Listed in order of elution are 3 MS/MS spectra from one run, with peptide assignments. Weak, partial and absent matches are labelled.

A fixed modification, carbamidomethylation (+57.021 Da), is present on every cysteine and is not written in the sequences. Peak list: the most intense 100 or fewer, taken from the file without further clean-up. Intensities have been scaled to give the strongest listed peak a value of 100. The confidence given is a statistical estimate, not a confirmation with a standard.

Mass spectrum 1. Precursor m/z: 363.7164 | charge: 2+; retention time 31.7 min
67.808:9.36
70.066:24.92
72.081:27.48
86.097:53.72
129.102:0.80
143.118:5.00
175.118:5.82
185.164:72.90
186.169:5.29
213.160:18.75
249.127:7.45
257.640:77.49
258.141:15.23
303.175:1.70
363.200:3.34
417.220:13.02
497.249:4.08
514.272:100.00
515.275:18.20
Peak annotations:
y1	175.118
y3	303.175
y4	417.220
y5	514.272
y5^2	257.640
b2	213.160
y5-17	497.249
y5-17^2	249.127
a2	185.164
imm. P	70.066
imm. V	72.081
imm. L/I	86.097
a2 13C	186.169
y5^2 13C	258.141
y5 13C	515.275
Matches: {"LVPNGAR": "secure"}

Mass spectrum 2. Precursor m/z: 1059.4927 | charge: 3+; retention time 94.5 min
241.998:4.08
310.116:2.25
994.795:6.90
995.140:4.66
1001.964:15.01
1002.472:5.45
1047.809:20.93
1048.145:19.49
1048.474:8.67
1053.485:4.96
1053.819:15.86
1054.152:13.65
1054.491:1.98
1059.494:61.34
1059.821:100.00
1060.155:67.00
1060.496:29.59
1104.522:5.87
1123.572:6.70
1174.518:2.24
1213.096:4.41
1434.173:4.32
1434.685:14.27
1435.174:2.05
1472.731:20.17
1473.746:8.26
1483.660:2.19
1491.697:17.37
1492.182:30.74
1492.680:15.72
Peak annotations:
y11	1123.572
y19^2	1001.964
y22^2	1213.096
y28^2	1434.173
y29^2	1491.697
y29^3	994.795
b3	310.116
b12	1174.518
precursor-18^3	1053.485
precursor-17^3	1053.819
precursor^3	1059.494
y19^2 13C	1002.472
precursor-17^3 13C	1054.152
precursor-17^3 13C2	1054.491
precursor^3 13C	1059.821
precursor^3 13C2	1060.155
precursor^3 13C3	1060.496
y28^2 13C	1434.685
Matches: {"GHN[Deamidated]GGGGVDFFKPHETTNAEGNASSPHNLAR": "uncertain"}

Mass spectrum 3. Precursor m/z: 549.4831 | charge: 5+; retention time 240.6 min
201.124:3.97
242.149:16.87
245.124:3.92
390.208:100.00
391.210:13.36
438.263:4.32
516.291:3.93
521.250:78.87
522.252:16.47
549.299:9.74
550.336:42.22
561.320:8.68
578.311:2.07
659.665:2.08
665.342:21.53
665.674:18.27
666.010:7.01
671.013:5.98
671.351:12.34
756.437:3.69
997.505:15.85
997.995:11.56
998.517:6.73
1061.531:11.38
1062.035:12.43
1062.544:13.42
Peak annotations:
y4	390.208
y5	521.250
b6	756.437
b8^2	516.291
b16^2	997.505
b16^3	665.342
b17^2	1061.531
y2-17	245.124
y4 13C	391.210
y5 13C	522.252
b16^3 13C	665.674
b16^3 13C2	666.010
b17^2 13C	1062.035
b17^2 13C2	1062.544
Matches: {"RKEITQFQTTLTHFFDQVMGASR via the M+2 peak": "probable"}

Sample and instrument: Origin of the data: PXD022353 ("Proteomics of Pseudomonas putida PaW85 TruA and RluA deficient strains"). Species of origin: Pseudomonas putida KT2440. Proteolysis was carried out with trypsin. The instrument in this experiment was LTQ Orbitrap XL.